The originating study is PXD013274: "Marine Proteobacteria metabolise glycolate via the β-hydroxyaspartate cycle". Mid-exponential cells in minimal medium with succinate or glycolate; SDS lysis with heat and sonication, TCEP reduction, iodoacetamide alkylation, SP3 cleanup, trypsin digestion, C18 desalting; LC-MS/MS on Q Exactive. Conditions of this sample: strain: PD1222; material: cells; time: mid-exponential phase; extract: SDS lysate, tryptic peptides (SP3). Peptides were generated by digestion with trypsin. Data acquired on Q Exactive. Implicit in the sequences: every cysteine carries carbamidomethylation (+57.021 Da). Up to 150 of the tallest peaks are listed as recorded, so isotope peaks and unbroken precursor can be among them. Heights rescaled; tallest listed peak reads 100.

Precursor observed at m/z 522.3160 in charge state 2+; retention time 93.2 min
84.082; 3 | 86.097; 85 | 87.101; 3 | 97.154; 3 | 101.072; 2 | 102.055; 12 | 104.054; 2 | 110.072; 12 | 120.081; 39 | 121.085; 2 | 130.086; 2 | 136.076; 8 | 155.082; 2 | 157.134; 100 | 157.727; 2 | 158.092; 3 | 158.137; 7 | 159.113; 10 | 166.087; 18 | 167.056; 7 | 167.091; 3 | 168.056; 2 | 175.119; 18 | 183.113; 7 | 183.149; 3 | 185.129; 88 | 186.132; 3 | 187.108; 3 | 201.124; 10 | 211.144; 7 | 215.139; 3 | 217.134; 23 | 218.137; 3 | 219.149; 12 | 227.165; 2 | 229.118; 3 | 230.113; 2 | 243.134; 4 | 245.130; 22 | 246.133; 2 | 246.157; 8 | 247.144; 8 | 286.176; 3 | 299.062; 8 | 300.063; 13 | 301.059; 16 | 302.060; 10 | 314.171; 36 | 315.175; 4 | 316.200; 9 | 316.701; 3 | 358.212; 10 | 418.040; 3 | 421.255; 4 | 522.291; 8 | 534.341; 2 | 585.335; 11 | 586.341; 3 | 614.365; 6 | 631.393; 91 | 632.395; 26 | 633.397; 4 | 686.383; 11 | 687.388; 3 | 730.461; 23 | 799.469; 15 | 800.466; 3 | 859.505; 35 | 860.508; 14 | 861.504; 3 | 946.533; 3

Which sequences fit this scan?
ALEVPLFVR
Reliability: secure, 99%

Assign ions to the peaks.
86.097 is L/I immonium, 87.101 is L/I immonium isotope, 102.055 is E immonium, 120.081 is F immonium, 121.085 is F immonium isotope, 157.134 is a2+, 158.092 is y1-NH3+, 158.137 is a2+ isotope, 175.119 is y1+, 183.149 is PL-CO internal, 185.129 is b2+, 186.132 is b2+ isotope, 201.124 is EV-CO internal, 211.144 is PL internal, 215.139 is LE-CO internal, 219.149 is FV-CO internal, 229.118 is EV internal, 243.134 is LE internal, 247.144 is FV internal, 286.176 is a3+, 314.171 is b3+, 315.175 is b3+ isotope, 316.200 is y5++, 316.701 is y5++ isotope, 358.212 is PLF internal, 421.255 is y3+, 534.341 is y4+, 614.365 is y5-NH3+, 631.393 is y5+, 632.395 is y5+ isotope, 633.397 is y5+ 2nd isotope, 730.461 is y6+, 859.505 is y7+, 860.508 is y7+ isotope, 861.504 is y7+ 2nd isotope

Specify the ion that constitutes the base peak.
The signal at m/z 157.134 is annotated a2+: the first 2 residues (AL), charge 1+, minus CO.

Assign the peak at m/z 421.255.
That's y3+ at m/z 421.255, in other words the last 3 residues (FVR), charge 1+.

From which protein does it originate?
Transcriptional regulator, LysR family (Pden_4750, A1BBB7), residues 62 to 70.

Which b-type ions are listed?
b2 and b3.